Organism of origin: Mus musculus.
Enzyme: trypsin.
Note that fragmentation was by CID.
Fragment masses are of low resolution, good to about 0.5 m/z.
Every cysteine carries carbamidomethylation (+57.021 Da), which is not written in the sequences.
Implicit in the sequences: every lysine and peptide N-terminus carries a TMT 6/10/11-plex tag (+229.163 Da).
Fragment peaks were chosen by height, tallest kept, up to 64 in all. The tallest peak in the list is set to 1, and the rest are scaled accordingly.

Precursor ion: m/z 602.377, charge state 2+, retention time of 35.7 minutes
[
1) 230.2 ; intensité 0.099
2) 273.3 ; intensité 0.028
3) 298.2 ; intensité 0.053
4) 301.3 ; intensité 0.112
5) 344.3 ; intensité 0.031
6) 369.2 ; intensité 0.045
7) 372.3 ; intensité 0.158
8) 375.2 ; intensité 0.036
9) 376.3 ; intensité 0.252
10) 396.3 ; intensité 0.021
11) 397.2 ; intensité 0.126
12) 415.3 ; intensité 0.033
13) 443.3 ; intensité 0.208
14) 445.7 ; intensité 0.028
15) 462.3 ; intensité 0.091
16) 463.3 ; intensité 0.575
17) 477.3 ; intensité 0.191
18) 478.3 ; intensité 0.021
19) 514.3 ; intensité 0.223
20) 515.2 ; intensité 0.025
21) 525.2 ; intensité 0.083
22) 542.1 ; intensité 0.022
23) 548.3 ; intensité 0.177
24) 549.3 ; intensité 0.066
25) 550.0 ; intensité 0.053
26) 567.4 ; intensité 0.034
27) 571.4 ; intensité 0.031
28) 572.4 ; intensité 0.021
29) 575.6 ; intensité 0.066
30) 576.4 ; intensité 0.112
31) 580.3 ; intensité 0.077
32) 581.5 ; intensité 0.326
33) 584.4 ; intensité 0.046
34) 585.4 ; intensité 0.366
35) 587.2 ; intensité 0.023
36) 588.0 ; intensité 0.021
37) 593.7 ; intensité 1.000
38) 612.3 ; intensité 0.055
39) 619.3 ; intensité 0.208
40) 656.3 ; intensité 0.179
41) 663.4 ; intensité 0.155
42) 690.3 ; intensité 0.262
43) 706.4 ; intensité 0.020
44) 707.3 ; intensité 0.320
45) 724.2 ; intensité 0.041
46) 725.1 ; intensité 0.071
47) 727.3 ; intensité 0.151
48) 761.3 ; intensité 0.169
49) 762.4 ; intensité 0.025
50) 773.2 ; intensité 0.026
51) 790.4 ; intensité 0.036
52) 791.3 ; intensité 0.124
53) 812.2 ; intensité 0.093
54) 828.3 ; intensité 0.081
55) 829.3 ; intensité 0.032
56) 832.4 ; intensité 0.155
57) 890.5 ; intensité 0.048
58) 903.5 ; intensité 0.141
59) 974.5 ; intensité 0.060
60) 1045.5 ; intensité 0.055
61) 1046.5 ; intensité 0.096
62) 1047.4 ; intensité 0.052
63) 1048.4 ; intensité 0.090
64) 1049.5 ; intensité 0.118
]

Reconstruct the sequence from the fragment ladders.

For precursor m/z 602.377 and charge 2+: neutral mass 1202.739 Da.

y series, C-terminal residue first, counted from water plus a proton (19.018):
y1 376.3: +357.3 = K(+229.16)
y2 477.3: +101.0 = T
y3 548.3: +71.0 = A
y4 619.3: +71.0 = A
y5 690.3: +71.0 = A
y6 761.3: +71.0 = A
y7 832.4: +71.1 = A
y8 903.5: +71.1 = A
Delta (MH+ - last y): 300.2 = A with the terminal +229.16

b ladder (N-terminus first), start = proton (1.007):
b2 372.3: +371.3 = tentatively A + A, after taking off the terminal +229.16
b3 443.3: +71.0 = A
b4 514.3: +71.0 = A
b5 585.4: +71.1 = A
b6 656.3: +70.9 = A
b7 727.3: +71.0 = A
b8 828.3: +101.0 = T
MH+ - H2O - last b ion: 357.4 = K(+229.16)

The peptide comes out as AAAAAAATK, calculated mass 1202.739 Da.

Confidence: high, 99%
Annotation: 376.3 y1, 477.3 y2, 548.3 y3, 619.3 y4, 690.3 y5, 761.3 y6, 832.4 y7, 903.5 y8, 372.3 b2, 443.3 b3, 514.3 b4, 585.4 b5, 656.3 b6, 727.3 b7, 828.3 b8, 273.3 a1, 344.3 a2, 415.3 a3, 301.3 b1 or y4-H2O++, 593.7 precursor-H2O++, 478.3 y2 isotope, 515.2 b4 isotope, 549.3 y3 isotope, 762.4 y6 isotope, 829.3 b8 isotope